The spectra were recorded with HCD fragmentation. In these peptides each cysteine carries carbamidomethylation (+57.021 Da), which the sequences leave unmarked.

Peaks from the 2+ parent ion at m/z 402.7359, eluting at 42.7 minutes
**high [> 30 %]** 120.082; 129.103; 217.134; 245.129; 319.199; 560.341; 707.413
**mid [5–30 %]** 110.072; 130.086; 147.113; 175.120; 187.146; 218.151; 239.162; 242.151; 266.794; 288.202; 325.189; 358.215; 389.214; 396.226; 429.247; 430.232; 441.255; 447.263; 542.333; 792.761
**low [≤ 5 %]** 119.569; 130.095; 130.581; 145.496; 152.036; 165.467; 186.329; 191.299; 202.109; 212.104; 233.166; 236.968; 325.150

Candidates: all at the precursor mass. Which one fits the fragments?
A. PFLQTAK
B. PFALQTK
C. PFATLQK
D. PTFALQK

Final answer: A, PFLQTAK. Ion types: b and y; matched: 8 for A, 5 for B, 4 for C and 2 for D.

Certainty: very high, 99%
Labelled peaks: 147.113 (y1) | 218.151 (y2) | 319.199 (y3) | 447.263 (y4) | 560.341 (y5) | 707.413 (y6) | 245.129 (b2) | 358.215 (b3) | 129.103 (y1-H2O) | 130.086 (y1-NH3) | 429.247 (y4-H2O) | 430.232 (y4-NH3) | 542.333 (y5-H2O) | 217.134 (a2) | 242.151 (LQ internal) | 120.082 (Imm-F)